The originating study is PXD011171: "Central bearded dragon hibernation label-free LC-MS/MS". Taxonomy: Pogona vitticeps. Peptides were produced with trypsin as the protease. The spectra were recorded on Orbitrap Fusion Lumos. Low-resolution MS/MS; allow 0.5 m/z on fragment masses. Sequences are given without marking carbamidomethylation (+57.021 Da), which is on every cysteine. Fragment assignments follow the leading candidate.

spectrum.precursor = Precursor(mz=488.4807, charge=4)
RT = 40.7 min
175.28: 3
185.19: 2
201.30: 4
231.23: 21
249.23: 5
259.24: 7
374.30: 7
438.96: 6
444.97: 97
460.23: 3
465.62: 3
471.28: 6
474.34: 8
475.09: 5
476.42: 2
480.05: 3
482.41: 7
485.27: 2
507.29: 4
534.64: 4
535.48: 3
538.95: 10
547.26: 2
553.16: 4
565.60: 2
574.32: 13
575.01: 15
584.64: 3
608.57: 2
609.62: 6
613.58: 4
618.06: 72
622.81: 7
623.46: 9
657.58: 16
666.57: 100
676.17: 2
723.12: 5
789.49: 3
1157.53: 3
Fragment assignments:
y_11++: 666.57
y_11+++: 444.97
y_10++: 618.06
y_11-H2O++: 657.58
y_9++: 574.32
y_8++: 538.95
y_7++: 474.34
y_12+++: 482.41
y_12++: 723.12
a_2: 249.23
b_4: 507.29
y_1: 175.28
Proposed peptide: EFDDLPSAEQREACKR
Confidence: 99%
Chemical formula: C80H127N25O30S
Theoretical neutral mass: 1949.8901 Da
Precursor mass error: +1.8 ppm
Share of listed intensity explained: 71%
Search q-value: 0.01
Source protein: Calcium-transporting ATPase (ATP2A1, A0ABM5GSL3)
Organism: Pogona vitticeps
Precursor neutral mass: 1949.894 Da